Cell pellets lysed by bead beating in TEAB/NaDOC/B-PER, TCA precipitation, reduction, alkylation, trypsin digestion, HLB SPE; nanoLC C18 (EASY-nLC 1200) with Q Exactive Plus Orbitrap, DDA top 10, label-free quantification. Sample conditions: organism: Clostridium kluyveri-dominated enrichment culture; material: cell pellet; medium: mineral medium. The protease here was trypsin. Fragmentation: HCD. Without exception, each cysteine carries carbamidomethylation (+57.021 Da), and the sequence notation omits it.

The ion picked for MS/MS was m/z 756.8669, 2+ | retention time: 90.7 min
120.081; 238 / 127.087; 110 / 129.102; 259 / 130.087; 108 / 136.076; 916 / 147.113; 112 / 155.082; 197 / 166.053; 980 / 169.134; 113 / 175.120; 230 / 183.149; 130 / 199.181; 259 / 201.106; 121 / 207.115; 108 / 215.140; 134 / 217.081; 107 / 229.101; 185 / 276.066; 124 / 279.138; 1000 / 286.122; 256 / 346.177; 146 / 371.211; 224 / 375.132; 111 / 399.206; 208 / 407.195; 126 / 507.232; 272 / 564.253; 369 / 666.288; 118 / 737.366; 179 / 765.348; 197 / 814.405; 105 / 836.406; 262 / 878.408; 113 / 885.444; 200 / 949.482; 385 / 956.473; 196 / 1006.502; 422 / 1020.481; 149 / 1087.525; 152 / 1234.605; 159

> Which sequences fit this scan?
1) KYDCVVAIGPMIM(ox) | 99%

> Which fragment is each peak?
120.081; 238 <none> / 127.087; 110 <int GP-28> / 129.102; 259 <none> / 130.087; 108 <none> / 136.076; 916 <Imm-Y> / 147.113; 112 <none> / 155.082; 197 <int GP> / 166.053; 980 <y1> / 169.134; 113 <none> / 175.120; 230 <none> / 183.149; 130 <none> / 199.181; 259 <none> / 201.106; 121 <int PM-28> / 207.115; 108 <none> / 215.140; 134 <y2-64> / 217.081; 107 <none> / 229.101; 185 <int PM> / 276.066; 124 <int DC> / 279.138; 1000 <y2> / 286.122; 256 <int GPM> / 346.177; 146 <none> / 371.211; 224 <none> / 375.132; 111 <int DCV> / 399.206; 208 <int IGPM> / 407.195; 126 <b3> / 507.232; 272 <y4> / 564.253; 369 <y5> / 666.288; 118 <b5> / 737.366; 179 <none> / 765.348; 197 <none> / 814.405; 105 <none> / 836.406; 262 <b7> / 878.408; 113 <none> / 885.444; 200 <none> / 949.482; 385 <b8> / 956.473; 196 <none> / 1006.502; 422 <b9> / 1020.481; 149 <none> / 1087.525; 152 <none> / 1234.605; 159 <b11>